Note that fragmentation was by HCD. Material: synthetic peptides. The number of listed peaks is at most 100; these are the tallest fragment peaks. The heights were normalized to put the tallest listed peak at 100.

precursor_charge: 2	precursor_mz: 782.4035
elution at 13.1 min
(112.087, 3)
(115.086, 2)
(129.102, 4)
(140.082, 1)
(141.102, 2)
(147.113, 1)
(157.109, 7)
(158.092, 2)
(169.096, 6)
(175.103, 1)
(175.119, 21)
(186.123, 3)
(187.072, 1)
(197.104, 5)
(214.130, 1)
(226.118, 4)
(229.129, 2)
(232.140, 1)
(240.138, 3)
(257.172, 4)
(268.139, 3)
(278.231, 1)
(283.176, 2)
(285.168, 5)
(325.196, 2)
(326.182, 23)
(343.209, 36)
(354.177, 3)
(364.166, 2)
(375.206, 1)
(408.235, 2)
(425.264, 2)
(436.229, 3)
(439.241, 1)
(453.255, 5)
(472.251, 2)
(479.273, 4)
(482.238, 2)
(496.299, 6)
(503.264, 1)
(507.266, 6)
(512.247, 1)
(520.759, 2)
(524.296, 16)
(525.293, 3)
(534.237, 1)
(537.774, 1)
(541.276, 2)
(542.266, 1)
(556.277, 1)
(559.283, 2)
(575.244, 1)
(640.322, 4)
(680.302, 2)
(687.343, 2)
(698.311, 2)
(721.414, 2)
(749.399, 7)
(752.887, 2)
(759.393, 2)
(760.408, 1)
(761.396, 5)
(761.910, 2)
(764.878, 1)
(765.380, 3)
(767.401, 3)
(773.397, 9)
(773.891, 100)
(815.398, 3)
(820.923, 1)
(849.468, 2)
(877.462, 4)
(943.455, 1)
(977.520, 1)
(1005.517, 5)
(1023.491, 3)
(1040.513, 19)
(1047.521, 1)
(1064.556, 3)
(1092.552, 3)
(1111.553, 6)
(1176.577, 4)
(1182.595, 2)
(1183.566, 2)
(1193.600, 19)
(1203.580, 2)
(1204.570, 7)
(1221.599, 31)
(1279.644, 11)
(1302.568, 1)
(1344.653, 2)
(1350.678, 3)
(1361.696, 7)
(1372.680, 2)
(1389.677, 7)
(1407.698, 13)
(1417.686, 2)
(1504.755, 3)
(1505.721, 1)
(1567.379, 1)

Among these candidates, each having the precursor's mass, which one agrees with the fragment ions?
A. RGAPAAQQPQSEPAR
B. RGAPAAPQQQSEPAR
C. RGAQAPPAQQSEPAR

B fits best. Counting the matched b and y ions gives 25 for A, 29 for B and 21 for C.

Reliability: firm, 99%
Explained peaks:
ion	m/z
y1+	175.12
y3+	343.21
y4+	472.25
y5+	559.28
y6+	687.34
y7+	815.40
y8+	943.46
y9+	1040.51
y9++	520.76
y10+	1111.55
y10++	556.28
y11+	1182.60
y12+	1279.64
y12++	640.32
y13+	1350.68
y14+	1407.70
b2+	214.13
b3+	285.17
b5+	453.26
b6+	524.30
b8+	749.40
b8++	375.21
b9+	877.46
b9++	439.24
b10+	1005.52
b10++	503.26
b11+	1092.55
b12+	1221.60
b14+	1389.68
y1-H2O+	157.11
y1-NH3+	158.09
y2-NH3+	229.13
y3-H2O+	325.20
y3-NH3+	326.18
y5-H2O+	541.28
y9-NH3+	1023.49
y9-NH3++	512.25
b2-NH3+	197.10
b3-NH3+	268.14
b5-NH3+	436.23
b6-NH3+	507.27
b11-H2O++	537.77
b12-H2O+	1203.58
b12-NH3+	1204.57
a3+	257.17
a5+	425.26
a6+	496.30
a8+	721.41
a9+	849.47
a11+	1064.56
a12+	1193.60
a14+	1361.70
parent-H2O++	773.40
parent-NH3++	773.89
internal AP-CO	141.10
internal AP	169.10
internal PQ	226.12
internal PQQ	354.18
internal PQQQ	482.24
internal PQQQSE	698.31
R-NH3 immonium	112.09